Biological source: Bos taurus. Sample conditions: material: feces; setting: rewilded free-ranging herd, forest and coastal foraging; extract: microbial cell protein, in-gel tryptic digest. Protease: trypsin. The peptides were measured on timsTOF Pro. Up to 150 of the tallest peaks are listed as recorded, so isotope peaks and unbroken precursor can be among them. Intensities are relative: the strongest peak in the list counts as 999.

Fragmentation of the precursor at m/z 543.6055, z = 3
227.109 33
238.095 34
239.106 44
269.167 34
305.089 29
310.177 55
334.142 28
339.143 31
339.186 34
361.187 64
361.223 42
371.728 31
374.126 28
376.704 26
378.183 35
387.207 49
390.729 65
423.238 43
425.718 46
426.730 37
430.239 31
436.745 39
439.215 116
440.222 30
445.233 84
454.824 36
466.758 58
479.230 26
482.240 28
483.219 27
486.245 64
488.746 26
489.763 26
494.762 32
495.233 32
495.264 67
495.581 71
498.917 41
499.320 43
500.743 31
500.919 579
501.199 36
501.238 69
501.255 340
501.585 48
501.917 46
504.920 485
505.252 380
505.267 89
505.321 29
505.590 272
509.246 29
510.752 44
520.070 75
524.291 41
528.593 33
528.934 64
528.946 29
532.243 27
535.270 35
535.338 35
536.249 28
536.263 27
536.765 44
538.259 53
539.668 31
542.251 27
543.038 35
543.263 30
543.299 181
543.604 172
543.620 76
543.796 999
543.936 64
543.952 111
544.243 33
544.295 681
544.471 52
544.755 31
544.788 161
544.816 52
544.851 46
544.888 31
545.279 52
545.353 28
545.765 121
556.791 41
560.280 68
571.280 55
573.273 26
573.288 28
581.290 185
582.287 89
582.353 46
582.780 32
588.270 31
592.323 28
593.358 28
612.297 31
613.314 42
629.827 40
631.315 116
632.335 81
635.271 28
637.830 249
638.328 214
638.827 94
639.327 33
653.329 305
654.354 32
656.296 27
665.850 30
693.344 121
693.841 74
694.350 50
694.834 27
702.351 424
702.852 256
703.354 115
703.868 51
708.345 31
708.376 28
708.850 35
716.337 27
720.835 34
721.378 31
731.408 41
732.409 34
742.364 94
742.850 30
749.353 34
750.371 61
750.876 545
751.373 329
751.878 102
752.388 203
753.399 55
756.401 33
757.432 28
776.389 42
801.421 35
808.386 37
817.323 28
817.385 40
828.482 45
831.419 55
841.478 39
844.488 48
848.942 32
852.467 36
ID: [Carbamidomethyl]-APEIANSHVEYSVR
ID confidence: 85%
Other contenders: none
Modifications: carbamidomethylation on the N-terminus
Calculated mass: 1627.7954 Da
Intensity explained: 38%
Bond coverage: 11 of 13
Protein: Haptoglobin (HP, Q2TBU0)
Location: 33-46
Protein's organism: Bos taurus
Order not shown by the fragments: S12-R14
Peak identities: internal-NSH 339.143 | y3 361.223 | y6 2+ 376.704 | b8 2+ 439.215 | y7 2+ 445.233 | b9 2+ 488.746 | y13 3+ 500.919 | y13 3+ 13C 501.255 | y13 3+ 13C2 501.585 | y13 3+ 13C3 501.917 | y4 524.291 | y9-H2O 2+ 536.765 | y9 2+ 545.765 | y10 2+ 581.290 | y11 2+ 637.830 | y11 2+ 13C 638.328 | y11 2+ 13C2 638.827 | y11 2+ 13C3 639.327 | b6 653.329 | y12-H2O 2+ 693.344 | y12-H2O 2+ 13C 693.841 | y12 2+ 702.351 | y12 2+ 13C 702.852 | y12 2+ 13C2 703.354 | y13-NH3 2+ 742.364 | y13 2+ 750.876 | y13 2+ 13C 751.373 | y13 2+ 13C2 751.878 | y6 752.388